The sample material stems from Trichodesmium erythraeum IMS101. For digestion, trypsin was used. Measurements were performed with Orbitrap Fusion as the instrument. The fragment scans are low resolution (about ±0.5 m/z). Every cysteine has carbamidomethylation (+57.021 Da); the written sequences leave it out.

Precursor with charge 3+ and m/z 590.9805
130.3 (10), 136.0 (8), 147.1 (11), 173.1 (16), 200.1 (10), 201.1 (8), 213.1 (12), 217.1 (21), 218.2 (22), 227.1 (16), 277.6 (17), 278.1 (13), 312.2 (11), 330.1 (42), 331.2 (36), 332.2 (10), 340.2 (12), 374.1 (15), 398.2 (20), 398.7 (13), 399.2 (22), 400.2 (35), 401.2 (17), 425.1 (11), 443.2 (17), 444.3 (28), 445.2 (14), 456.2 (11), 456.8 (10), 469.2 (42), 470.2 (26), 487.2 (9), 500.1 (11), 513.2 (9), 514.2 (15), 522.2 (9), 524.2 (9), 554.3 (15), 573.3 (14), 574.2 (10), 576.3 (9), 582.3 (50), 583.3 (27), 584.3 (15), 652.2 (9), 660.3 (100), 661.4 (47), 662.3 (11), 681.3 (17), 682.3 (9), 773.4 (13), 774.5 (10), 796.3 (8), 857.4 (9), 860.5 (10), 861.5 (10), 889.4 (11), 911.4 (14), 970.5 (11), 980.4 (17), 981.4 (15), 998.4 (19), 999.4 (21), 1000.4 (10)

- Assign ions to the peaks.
  136.0 immonium Y; 147.1 y1; 200.1 y2-H2O or b3^2; 218.2 y2; 331.2 y3; 398.2 b3; 398.7 b7^2; 444.3 y4; 456.2 b8^2; 469.2 b4; 554.3 a5; 573.3 y5; 582.3 b5; 660.3 y6; 661.4 y6+i; 681.3 b6; 682.3 b6+i; 773.4 y7; 796.3 b7; 860.5 y8; 911.4 b8; 980.4 b9-H2O; 998.4 b9

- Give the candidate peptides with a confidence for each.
  PYHAIVDDSISEILAK
Conf.: confident
Close rivals: nothing close

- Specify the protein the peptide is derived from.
  Glycosyl transferase, family 2 (Tery_3371, Q10Z51), residues 138 to 153.

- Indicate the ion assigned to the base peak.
  You are looking at y6 at m/z 660.3, which corresponds to the last 6 residues (SEILAK), charge 1+.

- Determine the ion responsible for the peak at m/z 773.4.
  Peak at m/z 773.4, assigned y7: the last 7 residues (ISEILAK), charge 1+.

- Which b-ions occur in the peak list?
  b3, b4, b5, b6, b7, b8 and b9.